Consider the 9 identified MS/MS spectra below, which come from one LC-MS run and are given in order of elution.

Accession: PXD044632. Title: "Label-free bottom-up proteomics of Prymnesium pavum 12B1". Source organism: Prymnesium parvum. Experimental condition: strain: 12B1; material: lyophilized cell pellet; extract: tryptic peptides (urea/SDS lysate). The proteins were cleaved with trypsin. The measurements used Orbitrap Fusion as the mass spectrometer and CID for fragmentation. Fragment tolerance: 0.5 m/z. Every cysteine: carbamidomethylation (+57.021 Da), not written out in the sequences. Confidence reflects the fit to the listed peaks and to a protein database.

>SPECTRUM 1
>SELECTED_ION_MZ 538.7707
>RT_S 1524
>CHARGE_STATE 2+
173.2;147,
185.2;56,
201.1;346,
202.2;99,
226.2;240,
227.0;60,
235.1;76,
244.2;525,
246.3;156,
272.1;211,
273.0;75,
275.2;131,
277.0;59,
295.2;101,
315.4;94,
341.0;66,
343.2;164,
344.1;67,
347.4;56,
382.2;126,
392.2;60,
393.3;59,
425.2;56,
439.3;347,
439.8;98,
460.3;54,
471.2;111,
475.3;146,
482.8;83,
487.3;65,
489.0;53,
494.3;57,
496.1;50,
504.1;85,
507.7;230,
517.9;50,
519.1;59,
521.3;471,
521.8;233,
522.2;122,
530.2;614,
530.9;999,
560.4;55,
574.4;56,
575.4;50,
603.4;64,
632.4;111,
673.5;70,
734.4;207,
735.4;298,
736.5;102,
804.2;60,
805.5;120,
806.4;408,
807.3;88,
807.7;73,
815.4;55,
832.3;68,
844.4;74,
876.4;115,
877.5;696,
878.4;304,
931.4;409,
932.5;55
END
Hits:
#1 AEAACNTIVK (near certain, 99%)
Ions assigned: parent-H2O^2+ = 530.2 | a3 = 244.2 | b2 = 201.1 | b3 = 272.1 | y6 = 734.4 | b4 = 343.2 | y2 = 246.3 | a2 = 173.2 | y7 = 805.5 | y8 = 876.4 | y5 = 574.4 | y4 = 460.3

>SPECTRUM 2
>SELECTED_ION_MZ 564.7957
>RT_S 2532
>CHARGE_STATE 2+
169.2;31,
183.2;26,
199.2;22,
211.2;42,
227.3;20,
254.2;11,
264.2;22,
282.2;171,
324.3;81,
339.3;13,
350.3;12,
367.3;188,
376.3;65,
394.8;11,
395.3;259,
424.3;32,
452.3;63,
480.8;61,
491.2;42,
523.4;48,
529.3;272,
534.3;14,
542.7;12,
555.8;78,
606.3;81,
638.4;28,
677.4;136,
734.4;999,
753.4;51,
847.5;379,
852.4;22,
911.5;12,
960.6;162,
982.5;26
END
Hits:
#1 APLLGADDSAAK (near certain, 99%)
Ions assigned: y8 = 734.4 | y9 = 847.5 | y11^2+ = 529.3 | b4 = 395.3 | a4 = 367.3 | b3 = 282.2 | y10 = 960.6 | y7 = 677.4 | y6 = 606.3 | parent-H2O^2+ = 555.8 | y4 = 376.3 | b5 = 452.3 | y10^2+ = 480.8 | b8 = 753.4 | b6 = 523.4 | y5 = 491.2 | b2 = 169.2 | b7 = 638.4 | b11 = 982.5 | b3-H2O = 264.2 | b10 = 911.5 | a3 = 254.2

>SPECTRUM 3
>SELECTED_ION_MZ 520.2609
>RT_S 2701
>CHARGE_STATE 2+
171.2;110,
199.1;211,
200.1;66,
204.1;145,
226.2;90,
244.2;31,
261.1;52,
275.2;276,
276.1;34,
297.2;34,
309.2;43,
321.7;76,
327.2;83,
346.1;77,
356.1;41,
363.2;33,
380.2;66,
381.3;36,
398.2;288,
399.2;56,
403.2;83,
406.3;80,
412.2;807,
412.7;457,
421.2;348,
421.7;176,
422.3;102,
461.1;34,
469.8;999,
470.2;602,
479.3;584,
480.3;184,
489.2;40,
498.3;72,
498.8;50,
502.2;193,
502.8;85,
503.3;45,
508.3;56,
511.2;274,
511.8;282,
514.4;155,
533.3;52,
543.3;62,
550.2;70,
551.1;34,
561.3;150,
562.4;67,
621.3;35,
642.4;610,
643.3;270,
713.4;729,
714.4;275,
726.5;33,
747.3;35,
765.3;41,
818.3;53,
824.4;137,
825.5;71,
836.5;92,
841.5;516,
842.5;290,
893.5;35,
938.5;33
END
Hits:
#1 TPQAYGFAGK (near certain, 99%)
Ions assigned: y9^2+ = 469.8 | y7 = 713.4 | y6 = 642.4 | y5 = 479.3 | y8 = 841.5 | y8^2+ = 421.2 | y8 13C = 842.5 | b4 = 398.2 | y3 = 275.2 | y7 13C = 714.4 | parent-H2O^2+ = 511.2 | y6 13C = 643.3 | b2 = 199.1 | y5 13C = 480.3 | b5 = 561.3 | y2 = 204.1 | y8-NH3 = 824.4 | a2 = 171.2 | y4 = 422.3 | b8 = 836.5 | b3 = 327.2 | y6^2+ = 321.7 | y8-NH3 13C = 825.5 | b5 13C = 562.4 | b4-H2O = 380.2 | b5-H2O = 543.3 | b4 13C = 399.2 | b8-H2O = 818.3 | a5 = 533.3 | b3-H2O = 309.2 | b7 = 765.3 | b7-H2O = 747.3 | b9 = 893.5 | y9 = 938.5

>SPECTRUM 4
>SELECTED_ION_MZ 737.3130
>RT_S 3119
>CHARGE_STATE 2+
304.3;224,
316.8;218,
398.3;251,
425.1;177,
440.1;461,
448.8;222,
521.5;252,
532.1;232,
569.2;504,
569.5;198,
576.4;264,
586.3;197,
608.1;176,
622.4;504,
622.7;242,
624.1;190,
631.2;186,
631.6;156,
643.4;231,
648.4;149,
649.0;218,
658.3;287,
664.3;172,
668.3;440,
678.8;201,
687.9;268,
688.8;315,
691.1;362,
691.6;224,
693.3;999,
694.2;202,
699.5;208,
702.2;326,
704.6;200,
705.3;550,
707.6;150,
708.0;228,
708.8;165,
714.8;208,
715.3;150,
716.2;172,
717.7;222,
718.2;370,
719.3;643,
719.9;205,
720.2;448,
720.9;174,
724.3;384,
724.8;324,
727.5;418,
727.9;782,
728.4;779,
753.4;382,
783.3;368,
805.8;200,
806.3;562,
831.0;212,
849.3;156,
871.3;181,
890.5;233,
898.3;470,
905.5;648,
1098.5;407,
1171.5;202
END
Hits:
#1 (ac)-MEHEVDDGTGSVR (near certain, 99%)
Ions assigned: parent-H2O^2+ = 728.4 | y9 = 905.5 | y8 = 806.3 | b4 = 569.2 | b7 = 898.3 | b3 = 440.1 | b5 = 668.3 | b6 = 783.3 | y7 = 691.1 | y6 = 576.4 | y11 = 1171.5 | y11^2+ = 586.3

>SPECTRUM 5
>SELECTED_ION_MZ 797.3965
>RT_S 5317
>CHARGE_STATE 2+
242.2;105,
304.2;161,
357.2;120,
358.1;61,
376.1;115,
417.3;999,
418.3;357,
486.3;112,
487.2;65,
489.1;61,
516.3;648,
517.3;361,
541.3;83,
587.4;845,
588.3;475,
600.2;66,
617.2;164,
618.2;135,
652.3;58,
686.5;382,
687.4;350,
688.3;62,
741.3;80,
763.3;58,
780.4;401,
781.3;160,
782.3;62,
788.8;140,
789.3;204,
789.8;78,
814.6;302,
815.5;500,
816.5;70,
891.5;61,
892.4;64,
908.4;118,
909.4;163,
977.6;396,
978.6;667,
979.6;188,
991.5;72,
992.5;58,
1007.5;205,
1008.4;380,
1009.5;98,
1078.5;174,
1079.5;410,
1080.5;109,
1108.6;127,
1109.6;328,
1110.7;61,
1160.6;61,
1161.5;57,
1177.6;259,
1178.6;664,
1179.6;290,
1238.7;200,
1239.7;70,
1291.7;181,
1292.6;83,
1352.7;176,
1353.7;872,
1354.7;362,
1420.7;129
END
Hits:
#1 LQDEMYQVAVLER (near certain, 99%)
Ions assigned: y3 = 417.3 | y5 = 587.4 | y4 = 516.3 | b6 = 780.4 | y8 = 977.6 | y6 = 686.5 | y3 13C = 418.3 | y7 = 814.6 | b10 = 1177.6 | b8 = 1007.5 | y11 = 1352.7 | b9 = 1078.5 | b5 = 617.2 | y2 = 304.2 | b6 13C = 781.3 | y9 = 1108.6 | b3 = 357.2 | b7 = 908.4 | b4 = 486.3 | b2 = 242.2 | b5-NH3 = 600.2 | b10-NH3 = 1160.6 | b7-NH3 = 891.5 | b6-NH3 = 763.3 | b10-NH3 13C = 1161.5

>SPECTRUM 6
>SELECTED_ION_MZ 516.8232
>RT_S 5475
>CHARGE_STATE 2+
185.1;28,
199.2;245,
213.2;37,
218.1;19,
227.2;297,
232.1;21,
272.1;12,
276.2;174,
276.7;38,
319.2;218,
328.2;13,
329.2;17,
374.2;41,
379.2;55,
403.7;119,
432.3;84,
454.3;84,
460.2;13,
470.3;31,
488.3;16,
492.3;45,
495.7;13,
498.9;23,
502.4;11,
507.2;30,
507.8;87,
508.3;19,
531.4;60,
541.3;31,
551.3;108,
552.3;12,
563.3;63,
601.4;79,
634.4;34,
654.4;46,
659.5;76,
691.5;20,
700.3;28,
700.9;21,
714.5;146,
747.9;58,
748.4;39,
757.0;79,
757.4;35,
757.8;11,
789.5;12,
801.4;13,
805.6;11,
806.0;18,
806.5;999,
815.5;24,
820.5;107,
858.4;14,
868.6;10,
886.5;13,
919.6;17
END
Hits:
#1 LIFQVLTAK (near certain, 99%)
Ions assigned: y7 = 806.5 | b2 = 227.2 | a2 = 199.2 | y3 = 319.2 | b6 = 714.5 | y7^2+ = 403.7 | parent-H2O^2+ = 507.8 | y4 = 432.3 | b5 = 601.4 | y6 = 659.5 | y5 = 531.4 | b3 = 374.2 | b7 = 815.5

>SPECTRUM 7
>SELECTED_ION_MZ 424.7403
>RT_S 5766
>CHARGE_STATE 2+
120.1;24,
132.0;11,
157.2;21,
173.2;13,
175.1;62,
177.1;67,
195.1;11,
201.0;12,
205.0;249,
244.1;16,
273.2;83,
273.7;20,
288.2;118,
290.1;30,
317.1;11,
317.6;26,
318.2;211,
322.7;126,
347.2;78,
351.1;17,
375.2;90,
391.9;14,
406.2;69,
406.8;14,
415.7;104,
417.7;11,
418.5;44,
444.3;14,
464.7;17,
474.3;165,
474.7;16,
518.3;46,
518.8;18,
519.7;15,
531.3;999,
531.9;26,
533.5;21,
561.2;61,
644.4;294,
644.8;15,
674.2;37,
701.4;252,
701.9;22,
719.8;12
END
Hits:
#1 FGIGWLR (near certain, 99%)
Ions assigned: y4 = 531.3 | y5 = 644.4 | y6 = 701.4 | b2 = 205.0 | b3 = 318.2 | y3 = 474.3 | y5^2+ = 322.7 | y2 = 288.2 | parent-H2O^2+ = 415.7 | b4 = 375.2 | a4 = 347.2 | a2 = 177.1 | y1 = 175.1 | b5 = 561.2 | b6 = 674.2 | a3 = 290.1 | y1-H2O = 157.2

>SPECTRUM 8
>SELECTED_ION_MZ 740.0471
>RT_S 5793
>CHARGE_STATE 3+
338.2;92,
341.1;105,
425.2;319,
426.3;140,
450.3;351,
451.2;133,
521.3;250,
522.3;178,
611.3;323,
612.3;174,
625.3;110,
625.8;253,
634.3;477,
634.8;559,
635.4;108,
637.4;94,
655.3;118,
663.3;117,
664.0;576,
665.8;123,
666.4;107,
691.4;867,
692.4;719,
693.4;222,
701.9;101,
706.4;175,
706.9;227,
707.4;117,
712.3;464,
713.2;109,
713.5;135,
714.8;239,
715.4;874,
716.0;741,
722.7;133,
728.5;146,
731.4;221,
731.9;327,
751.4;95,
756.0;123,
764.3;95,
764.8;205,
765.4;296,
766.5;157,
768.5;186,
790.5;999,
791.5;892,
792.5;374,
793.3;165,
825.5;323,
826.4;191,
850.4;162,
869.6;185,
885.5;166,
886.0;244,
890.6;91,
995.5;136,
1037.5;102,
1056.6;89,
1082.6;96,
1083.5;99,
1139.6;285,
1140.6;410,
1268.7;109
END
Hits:
#1 LTQYGHDSILSNVVGLADTSK (very likely, 90%)
Ions assigned: y8 = 790.5 | y7 = 691.4 | y6 = 634.3 | y4 = 450.3 | y5 = 521.3 | b13^2+ = 714.8 | b8-NH3 or b17^2+ = 885.5 | y4 13C = 451.2 | b14^2+ = 764.3

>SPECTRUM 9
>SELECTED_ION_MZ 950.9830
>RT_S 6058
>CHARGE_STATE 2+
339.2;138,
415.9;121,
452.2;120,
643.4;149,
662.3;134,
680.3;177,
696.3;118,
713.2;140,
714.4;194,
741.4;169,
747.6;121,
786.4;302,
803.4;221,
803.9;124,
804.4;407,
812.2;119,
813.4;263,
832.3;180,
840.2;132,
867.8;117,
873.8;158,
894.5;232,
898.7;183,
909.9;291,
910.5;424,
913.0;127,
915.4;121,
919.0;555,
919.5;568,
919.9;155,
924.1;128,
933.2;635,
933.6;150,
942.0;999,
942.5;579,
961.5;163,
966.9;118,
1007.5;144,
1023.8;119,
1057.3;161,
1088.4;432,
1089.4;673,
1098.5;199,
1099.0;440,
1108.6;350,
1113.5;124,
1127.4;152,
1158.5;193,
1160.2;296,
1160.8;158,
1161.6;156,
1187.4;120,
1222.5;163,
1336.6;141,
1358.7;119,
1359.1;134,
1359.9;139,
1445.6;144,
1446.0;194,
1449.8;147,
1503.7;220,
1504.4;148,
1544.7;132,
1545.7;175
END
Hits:
#1 EGGIVSHLTALEEIASM(ox)K (near certain, 99%)
Ions assigned: parent-H2O^2+ = 942.0 | y8-NH3 = 919.5 | b16^2+ = 804.4 | y10 = 1108.6 | b9 = 894.5 | y13 = 1446.0 | b7 = 680.3 | b14 = 1449.8 | y9 = 1007.5 | b13 = 1336.6 | b4-H2O = 339.2 | b7-H2O = 662.3 | y14 = 1544.7 | y4 = 452.2 | y12 = 1358.7